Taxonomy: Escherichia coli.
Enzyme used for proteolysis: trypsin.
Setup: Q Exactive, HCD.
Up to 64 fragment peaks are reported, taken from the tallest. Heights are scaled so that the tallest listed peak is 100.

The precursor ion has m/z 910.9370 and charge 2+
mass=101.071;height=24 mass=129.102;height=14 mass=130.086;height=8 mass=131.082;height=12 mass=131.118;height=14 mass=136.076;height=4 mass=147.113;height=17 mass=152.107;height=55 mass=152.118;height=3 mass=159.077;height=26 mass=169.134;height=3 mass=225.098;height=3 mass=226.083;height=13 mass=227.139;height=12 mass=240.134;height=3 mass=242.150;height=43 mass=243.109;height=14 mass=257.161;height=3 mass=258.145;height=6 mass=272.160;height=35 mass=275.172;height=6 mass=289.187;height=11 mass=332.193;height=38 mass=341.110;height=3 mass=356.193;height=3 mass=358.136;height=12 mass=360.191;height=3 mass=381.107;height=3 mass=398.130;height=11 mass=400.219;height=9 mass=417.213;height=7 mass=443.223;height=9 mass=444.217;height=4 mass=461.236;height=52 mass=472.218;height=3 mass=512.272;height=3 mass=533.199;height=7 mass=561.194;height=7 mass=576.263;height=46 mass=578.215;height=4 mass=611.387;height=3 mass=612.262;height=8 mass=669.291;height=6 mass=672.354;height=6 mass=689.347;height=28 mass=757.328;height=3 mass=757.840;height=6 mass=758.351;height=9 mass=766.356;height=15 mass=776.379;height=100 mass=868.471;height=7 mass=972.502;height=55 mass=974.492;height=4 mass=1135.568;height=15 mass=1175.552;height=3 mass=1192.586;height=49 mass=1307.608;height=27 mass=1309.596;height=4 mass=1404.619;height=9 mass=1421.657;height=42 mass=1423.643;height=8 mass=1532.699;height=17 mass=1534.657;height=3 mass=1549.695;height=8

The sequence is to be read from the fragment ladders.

For the precursor at m/z 910.9370 in charge state 2+, the neutral mass is 1819.859 Da.

In the y series, reading runs from the C-terminus and begins at water plus a proton (19.018):
y1 147.113: +128.095 = K
y2 275.172: +128.059 = Q
y3 332.193: +57.021 = G
y4 461.236: +129.043 = E
y5 576.263: +115.027 = D
y6 689.347: +113.084 = L/I
y7 776.379: +87.032 = S
y ion 972.502: +196.123 = tentatively P + V, order unknown
y ion 1135.568: +163.066 = Y
y ion 1192.586: +57.018 = G
y ion 1307.608: +115.022 = D
y ion 1421.657: +114.049 = N
The gap from the last y ion to the whole peptide (MH+) is 399.21, which corresponds to residues not identified by this step

From a start of one proton (1.007), the b ions read from the N-terminal end:
b2 159.077: +158.070 = tentatively A + S, or G + T, order unknown
b3 272.160: +113.083 = L/I
b4 400.219: +128.059 = Q

Combined: <158.070>LQNDGY<196.123>SLDEGQK. These steps give only the mass of each gap. Any L could be I.

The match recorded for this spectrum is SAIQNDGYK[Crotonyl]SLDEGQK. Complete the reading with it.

SA weighs 158.069, for the gap of 158.070.
K[Crotonyl] weighs 196.121, for the gap of 196.123.
Whole peptide: calculated 1819.859 Da, measured 1819.859.

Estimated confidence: 0.90
Identified fragments: 101.071 imm Q; 129.102 y(1)-H2O; 130.086 y(1)-NH3; 131.082 a(2); 136.076 imm Y; 147.113 y(1); 159.077 b(2); 242.150 internal-IQ; 243.109 internal-QN; 257.161 y(2)-H2O; 258.145 y(2)-NH3; 272.160 b(3); 275.172 y(2); 332.193 y(3); 356.193 internal-IQN; 358.136 internal-QND; 360.191 internal-YK[Crotonyl]; 400.219 b(4); 417.213 internal-GYK[Crotonyl]; 443.223 y(4)-H2O; 461.236 y(4); 512.272 internal-K[Crotonyl]SLD; 576.263 y(5); 612.262 b(6)-NH3; 669.291 b(7)-NH3; 689.347 y(6); 766.356 y(13)-H2O 2+; 776.379 y(7); 972.502 y(8); 1135.568 y(9); 1175.552 y(10)-NH3; 1192.586 y(10); 1307.608 y(11); 1404.619 y(12)-NH3; 1421.657 y(12); 1532.699 y(13)-NH3